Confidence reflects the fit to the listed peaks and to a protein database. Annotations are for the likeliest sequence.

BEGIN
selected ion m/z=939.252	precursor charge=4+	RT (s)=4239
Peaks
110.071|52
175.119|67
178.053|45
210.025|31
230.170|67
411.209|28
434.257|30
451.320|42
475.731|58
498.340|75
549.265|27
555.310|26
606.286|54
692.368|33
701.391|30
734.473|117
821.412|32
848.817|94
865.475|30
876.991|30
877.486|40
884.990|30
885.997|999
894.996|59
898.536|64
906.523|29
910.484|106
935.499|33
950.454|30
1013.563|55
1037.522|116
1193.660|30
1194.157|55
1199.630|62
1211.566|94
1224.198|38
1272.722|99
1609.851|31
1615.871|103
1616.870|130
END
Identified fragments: -
Leading candidate: no confident match
Observed mass: 3752.979 Da

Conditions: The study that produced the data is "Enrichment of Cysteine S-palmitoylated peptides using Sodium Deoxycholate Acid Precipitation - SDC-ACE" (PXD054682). Species listed for the study: Acyrthosiphon pisum and Mus musculus. Conditions of this sample: material: tissue membrane protein fraction (pooled TMT mix of six tissues); tmt channels: kidney, heart, brain, liver, brown adipose tissue, white adipose tissue (2 replicates each), tissue mixture; extract: SDC-ACE enriched de-palmitoylated peptides; method: TMTpro labelling, high pH RP fractionation, Orbitrap Exploris 480, HCD; fraction: high pH fraction 04. The peptides come from proteins digested with trypsin. Fragmentation by HCD.